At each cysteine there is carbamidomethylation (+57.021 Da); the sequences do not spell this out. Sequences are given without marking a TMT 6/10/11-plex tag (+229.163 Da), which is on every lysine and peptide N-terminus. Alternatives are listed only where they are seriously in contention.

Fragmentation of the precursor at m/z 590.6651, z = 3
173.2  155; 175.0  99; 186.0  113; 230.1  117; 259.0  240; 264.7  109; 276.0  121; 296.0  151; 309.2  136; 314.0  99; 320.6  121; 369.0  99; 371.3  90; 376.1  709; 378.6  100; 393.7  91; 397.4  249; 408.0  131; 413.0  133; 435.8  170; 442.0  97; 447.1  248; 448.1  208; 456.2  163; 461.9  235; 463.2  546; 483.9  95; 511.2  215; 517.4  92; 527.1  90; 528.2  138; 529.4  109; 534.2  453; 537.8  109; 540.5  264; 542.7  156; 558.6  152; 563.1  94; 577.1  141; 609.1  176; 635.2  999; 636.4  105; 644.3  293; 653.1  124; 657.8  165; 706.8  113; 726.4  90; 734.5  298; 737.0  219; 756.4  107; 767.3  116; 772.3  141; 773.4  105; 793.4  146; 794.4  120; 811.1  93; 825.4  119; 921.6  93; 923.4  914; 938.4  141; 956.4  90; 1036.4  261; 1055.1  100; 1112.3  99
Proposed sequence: S(ph)LVQGELVTASK (confident, 99%)
Calculated monoisotopic mass: 1768.9742 Da
Species: Homo sapiens
Identified fragments:
y1: 376.1
y2: 463.2
b3-H3PO4: 511.2
y8++: 517.4
y3: 534.2
b3: 609.1
y4: 635.2
y5: 734.5
b6-H3PO4: 825.4
b6: 923.4
b7-H3PO4: 938.4
b7: 1036.4

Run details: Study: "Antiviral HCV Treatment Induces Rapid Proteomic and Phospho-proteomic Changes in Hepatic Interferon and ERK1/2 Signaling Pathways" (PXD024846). Derived from Homo sapiens. Experimental condition: material: liver biopsy; clinical group: chronic hepatitis C virus infection; treatment: before and after direct-acting antiviral therapy mixed in TMT plex. The experiment used Orbitrap Fusion as its mass spectrometer. Fragments were measured at unit resolution, so match them within 0.5 m/z.